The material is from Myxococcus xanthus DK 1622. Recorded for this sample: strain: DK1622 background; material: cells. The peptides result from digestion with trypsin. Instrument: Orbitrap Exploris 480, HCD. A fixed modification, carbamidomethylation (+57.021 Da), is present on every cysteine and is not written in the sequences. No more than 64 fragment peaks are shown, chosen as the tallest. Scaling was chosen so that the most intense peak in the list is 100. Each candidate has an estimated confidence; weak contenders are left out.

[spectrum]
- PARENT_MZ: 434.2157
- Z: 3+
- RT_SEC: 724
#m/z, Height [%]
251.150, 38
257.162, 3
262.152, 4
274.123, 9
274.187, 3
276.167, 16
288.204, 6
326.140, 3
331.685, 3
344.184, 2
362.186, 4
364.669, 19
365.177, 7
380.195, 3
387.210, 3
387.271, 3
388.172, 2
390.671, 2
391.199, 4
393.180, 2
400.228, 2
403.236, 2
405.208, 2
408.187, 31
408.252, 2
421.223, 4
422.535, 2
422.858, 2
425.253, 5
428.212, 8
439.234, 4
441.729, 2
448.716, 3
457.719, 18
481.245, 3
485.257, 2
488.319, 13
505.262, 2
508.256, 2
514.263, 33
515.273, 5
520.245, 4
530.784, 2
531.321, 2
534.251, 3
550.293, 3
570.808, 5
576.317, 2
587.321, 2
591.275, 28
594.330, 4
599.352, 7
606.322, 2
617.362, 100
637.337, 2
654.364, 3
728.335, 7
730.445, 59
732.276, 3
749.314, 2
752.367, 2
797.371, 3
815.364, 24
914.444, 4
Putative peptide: CILVSHGEETR
Confidence in the match: secure
Elemental formula: C53H89N17O19S
Cleavages seen: 9 of 10
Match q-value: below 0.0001
Precursor neutral mass: 1299.625 Da
Residues the ladder does not order: T10-R11
Fragment matches: y2 (276.167); y3 (405.208); y4 (534.251); y5 (591.275); y6 (728.335); y6^2+ (364.669); y7 (815.364); y7^2+ (408.187); y8 (914.444); y8^2+ (457.719); y9^2+ (514.263); y10^2+ (570.808); b2 (274.123); b3 (387.210); b8^2+ (448.716); y9-18^2+ (505.262); parent-18^3+ (428.212)
Further peaks fit a co-eluting peptide: HIETIVR, 2+, precursor 434.26. Ions: b2 (251.150); y2 (274.187); b3 (380.195); y3 (387.271); b4 (481.245); y4 (488.319); b5 (594.330); y5 (617.362); y6 (730.445)